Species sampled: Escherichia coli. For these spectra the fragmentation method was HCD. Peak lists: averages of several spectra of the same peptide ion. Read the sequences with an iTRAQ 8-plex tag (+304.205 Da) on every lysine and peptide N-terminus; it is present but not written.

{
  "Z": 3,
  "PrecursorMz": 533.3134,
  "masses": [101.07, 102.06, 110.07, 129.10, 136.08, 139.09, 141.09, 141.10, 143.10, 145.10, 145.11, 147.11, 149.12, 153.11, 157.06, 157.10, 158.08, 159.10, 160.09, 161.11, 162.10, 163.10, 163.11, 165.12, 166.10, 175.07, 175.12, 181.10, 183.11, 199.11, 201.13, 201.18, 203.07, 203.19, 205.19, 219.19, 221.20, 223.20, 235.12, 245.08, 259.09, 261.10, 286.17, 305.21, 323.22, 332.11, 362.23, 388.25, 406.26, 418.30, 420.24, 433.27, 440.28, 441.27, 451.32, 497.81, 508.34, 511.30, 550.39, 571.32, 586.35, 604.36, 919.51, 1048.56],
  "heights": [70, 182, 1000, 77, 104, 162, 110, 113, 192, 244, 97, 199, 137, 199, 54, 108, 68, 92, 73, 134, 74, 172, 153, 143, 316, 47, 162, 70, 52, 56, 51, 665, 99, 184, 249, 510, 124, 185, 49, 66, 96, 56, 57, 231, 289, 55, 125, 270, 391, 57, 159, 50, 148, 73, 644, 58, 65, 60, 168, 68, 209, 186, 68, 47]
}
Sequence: TPTISDEVK (99%)
Modified residues: only the fixed ones; Chemical formula: C56[13C]14H120N16[15N]2O23; Matched intensity: 20%; Protein's organism: Escherichia coli; Order not fixed by the main ion series: P2-T3, I4-D6
Fragment ions: [(102.06, "immonium E"), (305.21, "whole tag"), (406.26, "b1"), (451.32, "y1"), (550.39, "y2"), (586.35, "b3-18"), (604.36, "b3"), (919.51, "b6"), (1048.56, "b7")]